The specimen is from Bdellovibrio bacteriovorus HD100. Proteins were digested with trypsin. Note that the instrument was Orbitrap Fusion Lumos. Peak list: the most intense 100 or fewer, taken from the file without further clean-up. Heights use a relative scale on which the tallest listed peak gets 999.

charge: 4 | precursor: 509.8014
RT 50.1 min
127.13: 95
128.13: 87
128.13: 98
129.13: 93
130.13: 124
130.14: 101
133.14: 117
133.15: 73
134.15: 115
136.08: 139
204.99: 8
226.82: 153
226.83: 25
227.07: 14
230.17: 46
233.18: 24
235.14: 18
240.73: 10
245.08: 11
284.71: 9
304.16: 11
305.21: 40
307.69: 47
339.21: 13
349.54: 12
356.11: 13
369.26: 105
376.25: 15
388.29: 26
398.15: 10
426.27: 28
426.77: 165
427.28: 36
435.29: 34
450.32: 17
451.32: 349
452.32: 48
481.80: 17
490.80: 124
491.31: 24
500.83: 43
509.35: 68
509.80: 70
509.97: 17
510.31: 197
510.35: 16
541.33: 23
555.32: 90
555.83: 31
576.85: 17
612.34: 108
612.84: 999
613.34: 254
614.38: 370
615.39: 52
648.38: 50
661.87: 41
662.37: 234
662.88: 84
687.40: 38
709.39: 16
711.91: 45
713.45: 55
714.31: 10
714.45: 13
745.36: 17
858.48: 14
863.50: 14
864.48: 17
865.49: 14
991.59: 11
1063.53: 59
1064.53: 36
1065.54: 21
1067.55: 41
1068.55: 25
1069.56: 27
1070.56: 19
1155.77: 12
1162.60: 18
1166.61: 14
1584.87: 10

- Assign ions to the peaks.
  127.13 tag reporter
128.13 tag reporter
128.13 tag reporter
129.13 tag reporter
130.13 tag reporter
130.14 tag reporter
133.14 tag reporter
133.15 tag reporter
134.15 tag reporter
136.08 Imm-Y
227.07 internal ED-H2O
245.08 internal ED
305.21 intact tag
307.69 y2²⁺
369.26 b1²⁺
426.77 b2²⁺
427.28 b2²⁺ isotope
451.32 y1
452.32 y1 isotope
481.80 b3-H2O²⁺
490.80 b3²⁺
491.31 b3²⁺ isotope
509.80 prec⁴⁺
555.32 b4²⁺
555.83 b4²⁺ isotope
612.84 b5²⁺
613.34 b5²⁺ isotope
614.38 y2
615.39 y2 isotope
662.37 b6²⁺
662.88 b6²⁺ isotope
711.91 b7²⁺
713.45 y3
714.45 y3 isotope

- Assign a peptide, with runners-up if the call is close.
    [TMTpro]-K[TMTpro]DQEDVVYK[TMTpro] | 99%

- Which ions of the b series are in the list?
  b1, b2, b3, b4, b5, b6 and b7.

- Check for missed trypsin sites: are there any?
  n = 1; after K1.

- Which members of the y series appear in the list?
  y1, y2 and y3.

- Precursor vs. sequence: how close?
  Calculated m/z 509.8016 implies an error of -0.3 ppm.